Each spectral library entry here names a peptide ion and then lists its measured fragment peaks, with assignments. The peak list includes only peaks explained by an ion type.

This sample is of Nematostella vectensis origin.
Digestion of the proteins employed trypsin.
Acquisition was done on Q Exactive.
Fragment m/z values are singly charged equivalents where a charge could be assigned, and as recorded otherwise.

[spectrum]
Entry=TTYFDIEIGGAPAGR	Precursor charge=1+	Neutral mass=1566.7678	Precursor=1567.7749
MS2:
- 400.231   104 [y4+]
- 426.169   12 [int. YFD]
- 471.265   32 [y5+]
- 528.292   24 [y6+]
- 585.309   58 [y7+]
- 628.259   16 [b5+]
- 698.393   273 [y8+]
- 741.350   12 [b6+]
- 827.437   15 [y9+]
- 852.374   10 [b7-H2O+]
- 870.387   35 [b7+]
- 940.520   999 [y10+]
- 1097.512   10 [b10+]
- 1168.557   38 [b11+]
- 1549.766   285 [precursor-H2O+]
How sure: 99%

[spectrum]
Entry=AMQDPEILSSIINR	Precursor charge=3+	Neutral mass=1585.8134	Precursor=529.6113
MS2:
- 173.129   95 [int. LS-CO]
- 175.090   213 [a2+]
- 175.119   132 [y1+]
- 201.123   75 [int. LS]
- 203.085   66 [b2+]
- 227.102   181 [int. PE]
- 244.093   125 [int. QD]
- 272.135   75 [y2-NH3+]
- 289.162   102 [y2+]
- 340.187   161 [int. PEI]
- 342.129   97 [int. DPE]
- 385.216   40 [y3-NH3+]
- 402.246   519 [y3+]
- 446.170   139 [b4+]
- 470.190   43 [int. QDPE]
- 515.330   245 [y4+]
- 602.362   430 [y5+]
- 672.265   275 [b6+]
- 689.394   999 [y6+]
- 785.348   362 [b7+]
- 802.477   284 [y7+]
- 915.562   50 [y8+]
- 1123.653   42 [y10-H2O+]
- 1141.657   49 [y10+]
How sure: 99%

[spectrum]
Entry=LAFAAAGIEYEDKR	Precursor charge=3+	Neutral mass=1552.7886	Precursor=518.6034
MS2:
- 115.086   79 [int. AA-CO]
- 120.081   999 [Imm-F]
- 136.076   43 [Imm-Y]
- 143.081   92 [int. AA]
- 143.118   104 [int. GI-CO]
- 157.134   516 [a2+]
- 171.112   50 [int. GI]
- 175.119   179 [y1+]
- 185.129   338 [b2+]
- 191.118   343 [int. AF-CO]
- 200.104   77 [int. AAG]
- 219.112   410 [int. AF]
- 271.139   34 [int. AAAG]
- 290.149   338 [int. AFA]
- 303.214   503 [y2+]
- 332.192   66 [b3+]
- 361.187   30 [int. AFAA]
- 418.243   27 [y3+]
- 420.198   28 [y6++]
- 710.343   340 [y5+]
- 720.855   81 [y13++]
- 839.389   576 [y6+]
- 952.480   34 [y7+]
- 1009.494   769 [y8+]
- 1080.534   453 [y9+]
- 1151.564   536 [y10+]
- 1222.606   316 [y11+]
- 1369.670   205 [y12+]
How sure: 99%